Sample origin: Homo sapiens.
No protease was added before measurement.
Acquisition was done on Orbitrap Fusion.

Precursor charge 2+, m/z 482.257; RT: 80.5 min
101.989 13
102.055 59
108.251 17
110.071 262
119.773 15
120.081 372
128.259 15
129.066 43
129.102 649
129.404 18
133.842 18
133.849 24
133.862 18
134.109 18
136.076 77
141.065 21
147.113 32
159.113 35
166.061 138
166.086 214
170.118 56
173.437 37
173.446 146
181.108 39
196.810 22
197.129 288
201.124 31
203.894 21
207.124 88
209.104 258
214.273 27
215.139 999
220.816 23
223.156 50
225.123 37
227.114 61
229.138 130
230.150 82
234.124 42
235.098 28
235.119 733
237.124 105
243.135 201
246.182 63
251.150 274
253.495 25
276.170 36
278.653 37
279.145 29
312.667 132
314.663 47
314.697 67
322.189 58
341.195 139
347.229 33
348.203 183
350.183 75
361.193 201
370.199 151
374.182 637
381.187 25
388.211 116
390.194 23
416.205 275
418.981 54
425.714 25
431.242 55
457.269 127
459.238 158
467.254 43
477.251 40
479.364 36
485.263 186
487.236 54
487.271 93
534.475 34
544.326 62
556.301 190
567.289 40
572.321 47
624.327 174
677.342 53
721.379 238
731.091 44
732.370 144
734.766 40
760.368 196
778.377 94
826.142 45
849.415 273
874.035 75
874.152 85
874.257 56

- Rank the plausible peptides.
  ELPHIHAF, almost certain, 99%

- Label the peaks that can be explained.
  102.055 -> a1; 110.071 -> H immonium; 120.081 -> F immonium; 166.086 -> y1; 215.139 -> a2; 225.123 -> b2-H2O; 237.124 -> y2; 243.135 -> b2; 312.667 -> y5^2; 322.189 -> int IHA; 348.203 -> int LPH; 361.193 -> y6^2; 374.182 -> y3; 388.211 -> int HIH; 459.238 -> b4-H2O; 477.251 -> b4; 485.263 -> int PHIH; 487.271 -> y4; 556.301 -> int PHIHA; 572.321 -> b5-H2O; 624.327 -> y5; 721.379 -> y6

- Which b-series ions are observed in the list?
  b2 and b4.

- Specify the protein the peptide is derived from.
  BolA-like protein 2 (BOLA2, Q9H3K6), residues 63 to 70.